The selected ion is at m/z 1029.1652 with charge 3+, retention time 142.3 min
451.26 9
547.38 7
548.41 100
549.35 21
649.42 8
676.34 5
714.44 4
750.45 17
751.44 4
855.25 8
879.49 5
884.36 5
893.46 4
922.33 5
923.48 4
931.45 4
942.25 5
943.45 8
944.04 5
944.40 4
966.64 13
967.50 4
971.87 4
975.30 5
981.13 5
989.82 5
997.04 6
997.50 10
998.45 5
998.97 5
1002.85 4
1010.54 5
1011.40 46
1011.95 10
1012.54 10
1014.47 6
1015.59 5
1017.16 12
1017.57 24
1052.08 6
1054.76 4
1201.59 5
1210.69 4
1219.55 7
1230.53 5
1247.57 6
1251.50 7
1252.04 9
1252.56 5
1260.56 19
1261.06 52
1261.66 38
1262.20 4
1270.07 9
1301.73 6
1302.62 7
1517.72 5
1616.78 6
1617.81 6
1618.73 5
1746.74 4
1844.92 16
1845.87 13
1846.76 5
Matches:
  TDVIQGDDVADATSEVEVSSTSETTPK(+304.21) (highly likely)
Bonds covered: 10 of 26 | Protein's organism: Homo sapiens | Observed mass: 3084.474 Da | Residues whose order the peaks leave open: T1-A10, D11-T13, S14-E15, E17-V18, S19-S22
Peak assignments: y1 (451.26); y2 (548.41); y2 13C (549.35); y3 (649.42); y4 (750.45); y4 13C (751.44); y5 (879.49); y14 2+ (893.46); y6 or b19 2+ (966.64); b10-NH3 (997.50); b10-NH3 13C (998.45); b10 (1014.47); b10 13C (1015.59); b25-H2O 2+ (1260.56); b13 (1301.73); b15 (1517.72); b16 (1616.78); b16 13C (1617.81); b18 (1844.92); b18 13C (1845.87)

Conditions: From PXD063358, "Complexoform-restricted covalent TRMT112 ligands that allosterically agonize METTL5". The origin of the sample is Homo sapiens. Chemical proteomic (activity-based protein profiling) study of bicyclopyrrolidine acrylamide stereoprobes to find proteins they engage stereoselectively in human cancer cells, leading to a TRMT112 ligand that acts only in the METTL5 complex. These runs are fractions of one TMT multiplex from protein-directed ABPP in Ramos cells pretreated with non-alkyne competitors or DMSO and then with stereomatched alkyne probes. Sample conditions: strain: Ramos; material: cells; extract: streptavidin enrichment of probe-labelled proteins (protein-directed ABPP); method: TMT multiplex, MS3, Orbitrap; multiplexed conditions: DMSO or competitors FWG-1A, FWG-1B, FWG-2A, FWG-2B (50 µM, 3 h) followed by alkyne probes FWG-3A, FWG-3B, FWG-4A, FWG-4B (10 µM, 1 h); fraction: 02. Protease: trypsin. The spectra were recorded with CID fragmentation. MS2 resolution: low (0.5 m/z tolerance).